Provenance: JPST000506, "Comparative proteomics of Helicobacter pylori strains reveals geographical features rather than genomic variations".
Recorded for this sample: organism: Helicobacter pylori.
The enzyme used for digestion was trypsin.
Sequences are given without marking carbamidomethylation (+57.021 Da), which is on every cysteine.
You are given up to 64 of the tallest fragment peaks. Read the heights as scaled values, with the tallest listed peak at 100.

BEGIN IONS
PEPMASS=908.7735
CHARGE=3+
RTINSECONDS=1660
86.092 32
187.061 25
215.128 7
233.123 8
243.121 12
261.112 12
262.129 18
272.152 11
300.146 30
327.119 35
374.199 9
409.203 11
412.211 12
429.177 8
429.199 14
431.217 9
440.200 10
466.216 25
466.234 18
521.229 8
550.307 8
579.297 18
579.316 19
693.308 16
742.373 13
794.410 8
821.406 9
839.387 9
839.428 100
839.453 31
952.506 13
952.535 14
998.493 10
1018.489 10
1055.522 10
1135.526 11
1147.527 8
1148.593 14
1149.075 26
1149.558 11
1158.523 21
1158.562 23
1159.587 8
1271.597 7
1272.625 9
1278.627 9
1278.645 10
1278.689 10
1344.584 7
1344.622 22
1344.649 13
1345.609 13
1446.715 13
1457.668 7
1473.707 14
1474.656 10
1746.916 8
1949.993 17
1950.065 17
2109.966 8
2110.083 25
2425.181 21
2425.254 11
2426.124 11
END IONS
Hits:
1. DAIEWCGFRPLTPNDIPYLGFDK [0.99]
Modifications: only the fixed ones
Molecular formula: C126H182N30O36S
Calculated mass: 2723.3054 Da
Precursor error: -2.5 ppm
Explained intensity: 33%
Bond coverage: 11 of 22
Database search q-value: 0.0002
Assigned peaks:
* 409.203 = y3
* 466.234 = y4
* 579.316 = y5
* 742.373 = y6
* 839.428 = y7
* 952.506 = y8
* 1278.645 = y11
* 1949.993 = y17
* 2110.083 = y18
* 1055.522 = y18++
* 2425.181 = y20
* 429.199 = b4
* 1158.562 = b20++
* 821.406 = y7-H2O
* 1149.558 = b20-H2O++
* 521.229 = internal CGFR